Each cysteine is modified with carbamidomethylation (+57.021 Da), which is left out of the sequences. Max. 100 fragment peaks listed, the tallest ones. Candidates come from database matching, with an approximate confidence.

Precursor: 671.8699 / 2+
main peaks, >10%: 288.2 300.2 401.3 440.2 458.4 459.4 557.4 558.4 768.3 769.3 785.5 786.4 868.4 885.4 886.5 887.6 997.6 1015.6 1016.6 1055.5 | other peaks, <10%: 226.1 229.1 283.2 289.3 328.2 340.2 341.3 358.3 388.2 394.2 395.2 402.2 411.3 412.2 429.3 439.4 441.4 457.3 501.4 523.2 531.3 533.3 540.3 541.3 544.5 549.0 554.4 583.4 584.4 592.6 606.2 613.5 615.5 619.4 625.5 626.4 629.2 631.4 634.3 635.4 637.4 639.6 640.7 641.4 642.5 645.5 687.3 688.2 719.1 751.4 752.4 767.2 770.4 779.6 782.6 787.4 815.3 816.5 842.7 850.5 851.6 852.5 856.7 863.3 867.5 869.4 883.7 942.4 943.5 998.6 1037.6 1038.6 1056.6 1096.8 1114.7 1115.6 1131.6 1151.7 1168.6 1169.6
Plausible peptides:
* GGNVETEVVGLLR | 0.99
Modified residues: none
Monoisotopic mass: 1341.7252 Da
Error: +0.0 ppm
Intensity explained: 74%
Cleavages seen: 10 of 12
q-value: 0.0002
Protein match: Succinate dehydogenase/fumarate reductase N-terminal domain-containing protein (TCDM_05189, V5BNQ0)
Taxon: Trypanosoma cruzi
What each peak is:
m/z 229.1: b3
m/z 288.2: y2
m/z 300.2: a4
m/z 328.2: b4
m/z 401.3: y3
m/z 402.2: y3 iso1
m/z 429.3: a5
m/z 440.2: b5-NH3
m/z 457.3: b5
m/z 458.4: y4
m/z 459.4: y4 iso1
m/z 540.3: y5-NH3 or b6-H2O
m/z 557.4: y5
m/z 687.3: b7
m/z 688.2: b7 iso1
m/z 768.3: b8-H2O
m/z 769.3: b8-NH3
m/z 770.4: b8-NH3 iso1
m/z 785.5: y7
m/z 786.4: b8
m/z 787.4: b8 iso1
m/z 867.5: b9-H2O
m/z 868.4: b9-NH3
m/z 885.4: b9
m/z 886.5: y8
m/z 887.6: y8 iso1
m/z 942.4: b10
m/z 943.5: b10 iso1
m/z 997.6: y9-H2O
m/z 1015.6: y9
m/z 1016.6: y9 iso1
m/z 1037.6: b11-H2O
m/z 1038.6: b11-NH3
m/z 1055.5: b11
m/z 1056.6: b11 iso1
m/z 1114.7: y10
m/z 1115.6: y10 iso1
m/z 1151.7: b12-NH3
m/z 1168.6: b12
m/z 1169.6: b12 iso1

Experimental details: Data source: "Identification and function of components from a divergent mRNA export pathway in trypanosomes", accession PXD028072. Source organism: Trypanosoma cruzi Dm28c. Recorded for this sample: strain: Dm28c; genotype: wild type. Proteolysis: trypsin. The experiment used LTQ Orbitrap XL ETD as its mass spectrometer. Fragments were measured at unit resolution, so match them within 0.5 m/z.